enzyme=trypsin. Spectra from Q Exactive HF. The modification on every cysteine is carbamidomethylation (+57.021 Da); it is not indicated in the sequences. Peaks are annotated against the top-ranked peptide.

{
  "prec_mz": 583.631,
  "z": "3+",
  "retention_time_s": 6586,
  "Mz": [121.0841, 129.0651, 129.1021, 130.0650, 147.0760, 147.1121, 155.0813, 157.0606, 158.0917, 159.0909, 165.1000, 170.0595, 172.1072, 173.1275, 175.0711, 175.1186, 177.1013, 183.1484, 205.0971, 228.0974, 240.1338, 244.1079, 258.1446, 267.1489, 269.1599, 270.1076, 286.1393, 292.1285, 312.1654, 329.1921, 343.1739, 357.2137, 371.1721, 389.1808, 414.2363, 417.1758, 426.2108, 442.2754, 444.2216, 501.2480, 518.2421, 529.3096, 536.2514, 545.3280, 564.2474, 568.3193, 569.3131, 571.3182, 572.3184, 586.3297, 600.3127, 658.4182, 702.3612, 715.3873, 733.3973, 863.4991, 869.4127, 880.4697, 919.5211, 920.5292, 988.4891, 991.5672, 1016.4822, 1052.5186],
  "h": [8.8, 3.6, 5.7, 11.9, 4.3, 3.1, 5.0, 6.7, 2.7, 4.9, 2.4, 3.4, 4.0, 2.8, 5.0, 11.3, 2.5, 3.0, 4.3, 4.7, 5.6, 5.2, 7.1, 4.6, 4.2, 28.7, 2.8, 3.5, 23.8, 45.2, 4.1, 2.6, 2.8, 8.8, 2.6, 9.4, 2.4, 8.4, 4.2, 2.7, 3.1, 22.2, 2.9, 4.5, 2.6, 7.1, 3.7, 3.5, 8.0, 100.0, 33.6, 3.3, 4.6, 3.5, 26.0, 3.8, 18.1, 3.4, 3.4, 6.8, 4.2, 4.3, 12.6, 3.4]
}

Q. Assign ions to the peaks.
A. 175.1186 y1 | 329.1921 y3 | 165.1000 y3++ | 442.2754 y4 | 529.3096 y5 | 586.3297 y6 | 733.3973 y7 | 880.4697 y8 | 1052.5186 y10 | 258.1446 b2 | 444.2216 b3 | 501.2480 b4 | 600.3127 b5 | 869.4127 b8 | 1016.4822 b9 | 158.0917 y1-NH3 | 312.1654 y3-NH3 | 568.3193 y6-H2O | 715.3873 y7-H2O | 518.2421 y10-NH3++ | 240.1338 b2-H2O | 426.2108 b3-H2O | 572.3184 a5 | 988.4891 a9 | 155.0813 PG internal | 177.1013 FG-CO internal | 205.0971 FG internal | 244.1079 WG internal | 270.1076 PGD internal | 292.1285 FGS internal | 343.1739 WGV internal | 417.1758 PGDF internal | 564.2474 PGDFF internal | 159.0909 immonium W

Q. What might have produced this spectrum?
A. KEWGVPGDFFGSLPGR (0.99)

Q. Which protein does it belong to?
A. Peroxiredoxin Q, chloroplastic (C6T293), residues 163 to 178 (other genes whose proteins hold it: 3).

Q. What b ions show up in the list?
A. b2, b3, b4, b5, b8 and b9.

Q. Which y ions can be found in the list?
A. y1, y3, y4, y5, y6, y7, y8 and y10.